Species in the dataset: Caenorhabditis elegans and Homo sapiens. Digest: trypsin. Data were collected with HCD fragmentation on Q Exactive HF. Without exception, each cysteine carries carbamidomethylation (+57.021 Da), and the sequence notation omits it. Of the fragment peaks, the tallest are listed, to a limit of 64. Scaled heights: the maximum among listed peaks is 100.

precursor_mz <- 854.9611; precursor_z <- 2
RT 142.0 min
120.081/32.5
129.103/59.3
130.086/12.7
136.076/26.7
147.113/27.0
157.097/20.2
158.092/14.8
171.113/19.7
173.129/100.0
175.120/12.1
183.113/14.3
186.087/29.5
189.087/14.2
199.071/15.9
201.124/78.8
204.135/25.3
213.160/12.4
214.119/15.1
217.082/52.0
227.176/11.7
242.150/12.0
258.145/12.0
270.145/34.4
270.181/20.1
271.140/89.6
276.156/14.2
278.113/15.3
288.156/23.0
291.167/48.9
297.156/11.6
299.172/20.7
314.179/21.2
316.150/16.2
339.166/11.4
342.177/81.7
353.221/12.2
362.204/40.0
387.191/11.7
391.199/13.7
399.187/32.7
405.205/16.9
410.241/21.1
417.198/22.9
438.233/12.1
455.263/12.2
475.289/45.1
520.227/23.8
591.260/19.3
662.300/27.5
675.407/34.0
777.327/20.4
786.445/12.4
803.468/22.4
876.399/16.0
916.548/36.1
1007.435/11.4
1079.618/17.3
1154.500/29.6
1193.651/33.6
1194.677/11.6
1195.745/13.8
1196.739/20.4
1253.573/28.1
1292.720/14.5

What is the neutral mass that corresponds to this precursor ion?
Neutral mass = 2 × (m/z − 1.00728) = 1707.908 Da.

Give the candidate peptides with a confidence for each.
SLSEVNYLQSILASGK (99%)

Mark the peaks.
y1-H2O at 129.103, y1-NH3 at 130.086, Y immonium at 136.076, y1 at 147.113, a2 at 173.129, b2-H2O at 183.113, internal-SE-CO at 189.087, internal-SE-H2O at 199.071, b2 at 201.124, y2 at 204.135, internal-VN at 214.119, internal-SE at 217.082, internal-IL at 227.176, internal-LQ at 242.150, b3-H2O at 270.145, internal-NY at 278.113, b3 at 288.156, y3 at 291.167, internal-SEV at 316.150, y4 at 362.204, internal-NYL at 391.199, b4-H2O at 399.187, b4 at 417.198, y5 at 475.289, y7 at 675.407, y8 at 803.468, y9 at 916.548, y10 at 1079.618, y11 at 1193.651, y12 at 1292.720

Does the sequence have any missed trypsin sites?
Count: 0.

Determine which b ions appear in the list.
b2, b3 and b4.